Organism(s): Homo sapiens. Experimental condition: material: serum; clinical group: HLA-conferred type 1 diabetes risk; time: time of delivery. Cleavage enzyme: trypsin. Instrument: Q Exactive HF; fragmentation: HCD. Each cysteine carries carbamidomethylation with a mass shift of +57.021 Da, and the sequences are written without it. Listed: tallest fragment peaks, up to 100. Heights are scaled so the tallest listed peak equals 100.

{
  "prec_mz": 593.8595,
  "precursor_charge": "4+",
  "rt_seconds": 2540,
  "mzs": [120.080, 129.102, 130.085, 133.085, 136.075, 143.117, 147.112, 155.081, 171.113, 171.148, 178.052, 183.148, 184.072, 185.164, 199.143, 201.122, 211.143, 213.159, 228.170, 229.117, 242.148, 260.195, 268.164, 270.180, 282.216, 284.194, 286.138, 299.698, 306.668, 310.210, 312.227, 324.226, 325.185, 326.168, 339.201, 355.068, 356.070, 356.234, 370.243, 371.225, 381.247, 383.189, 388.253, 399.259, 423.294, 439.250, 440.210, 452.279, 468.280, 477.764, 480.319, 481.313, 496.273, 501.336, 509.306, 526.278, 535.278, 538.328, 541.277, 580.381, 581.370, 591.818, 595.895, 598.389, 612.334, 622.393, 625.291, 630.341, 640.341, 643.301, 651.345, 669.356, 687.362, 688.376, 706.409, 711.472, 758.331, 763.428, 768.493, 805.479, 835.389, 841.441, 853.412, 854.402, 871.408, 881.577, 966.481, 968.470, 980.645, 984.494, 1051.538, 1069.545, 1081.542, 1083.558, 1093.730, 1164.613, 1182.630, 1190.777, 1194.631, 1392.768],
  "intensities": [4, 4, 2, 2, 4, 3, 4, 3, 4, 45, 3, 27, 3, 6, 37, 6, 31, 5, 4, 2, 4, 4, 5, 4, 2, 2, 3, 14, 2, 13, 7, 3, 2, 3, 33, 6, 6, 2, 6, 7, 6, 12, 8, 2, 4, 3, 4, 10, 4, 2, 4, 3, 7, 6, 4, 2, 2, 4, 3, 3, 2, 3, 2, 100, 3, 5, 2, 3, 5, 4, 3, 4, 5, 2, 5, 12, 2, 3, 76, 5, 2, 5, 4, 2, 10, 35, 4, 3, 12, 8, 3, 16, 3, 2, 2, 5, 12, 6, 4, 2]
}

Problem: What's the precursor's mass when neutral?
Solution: Using (m/z − 1.00728) × 4, the mass is 2371.409 Da.

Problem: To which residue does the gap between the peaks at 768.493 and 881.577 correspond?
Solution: Observed 113.084, residue mass 113.084, matched to leucine or isoleucine (L/I).

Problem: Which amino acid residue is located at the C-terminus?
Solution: Lysine, i.e. K.

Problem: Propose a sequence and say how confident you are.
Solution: VVLSSGSGPGLDLPLVLGLPLQLK
Estimated confidence: 99%
Runners-up: none

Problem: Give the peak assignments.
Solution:
y1-H2O	129.102
y1-NH3	130.085
internal-GL-CO	143.117
y1	147.112
internal-GP	155.081
internal-GL	171.113
a2	171.148
internal-LP-CO	183.148
internal-VL-CO	185.164
b2	199.143
internal-LS	201.122
internal-LP	211.143
internal-VL	213.159
internal-LD	229.117
internal-LQ	242.148
y2	260.195
internal-PGL	268.164
internal-VLG	270.180
internal-LGL	284.194
internal-GLD	286.138
y5++	299.698
internal-PLV	310.210
b3	312.227
internal-LPL	324.226
internal-GPGL	325.185
internal-DLP	326.168
internal-PLQ	339.201
y3-H2O	370.243
y3-NH3	371.225
b4-H2O	381.247
internal-PGLD	383.189
y3	388.253
b4	399.259
internal-LPLV	423.294
internal-LDLP	439.250
b5-H2O	468.280
internal-PLVLG	480.319
internal-PGLDL	496.273
y4	501.336
y11++	595.895
y5	598.389
b7-H2O	612.334
b7	630.341
b8-H2O	669.356
b8	687.362
y6	711.472
y7	768.493
b10	841.441
y8	881.577
y9	980.645
b12-H2O	1051.538
b12	1069.545
y10	1093.730
b13-H2O	1164.613
b13	1182.630
y11	1190.777
b15	1392.768